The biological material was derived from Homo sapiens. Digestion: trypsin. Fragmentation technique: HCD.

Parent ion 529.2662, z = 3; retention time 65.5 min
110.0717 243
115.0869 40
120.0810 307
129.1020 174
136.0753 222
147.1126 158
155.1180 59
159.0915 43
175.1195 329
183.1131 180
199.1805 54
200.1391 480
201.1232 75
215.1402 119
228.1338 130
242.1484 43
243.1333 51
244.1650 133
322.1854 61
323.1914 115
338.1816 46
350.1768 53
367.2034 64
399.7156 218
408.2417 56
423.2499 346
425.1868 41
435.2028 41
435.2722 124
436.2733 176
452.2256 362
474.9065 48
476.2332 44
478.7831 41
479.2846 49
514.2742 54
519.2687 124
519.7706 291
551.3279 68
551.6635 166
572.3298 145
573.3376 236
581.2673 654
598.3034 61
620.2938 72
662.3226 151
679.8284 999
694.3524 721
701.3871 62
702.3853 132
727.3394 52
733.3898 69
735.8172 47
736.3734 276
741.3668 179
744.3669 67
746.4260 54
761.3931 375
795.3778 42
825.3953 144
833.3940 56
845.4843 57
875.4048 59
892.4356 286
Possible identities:
1) NLYRDVMLENYR (probable)
PTMs: none
Theoretical neutral mass: 1584.7719 Da
Mass error: +3.1 ppm
Fragment ions: imm(Y) (136.0753), y1 (175.1195), a2 (200.1391), internal LE-28 (215.1402), b2 (228.1338), internal LE (243.1333), y2 (338.1816), y3-17 (435.2028), y3 (452.2256), y4 (581.2673), y9^2+ (598.3034), b5 (662.3226), y10^2+ (679.8284), y5 (694.3524), y11^2+ (736.3734), b6-17 (744.3669), b6 (761.3931), y6 (825.3953), b7-17 (875.4048), b7 (892.4356)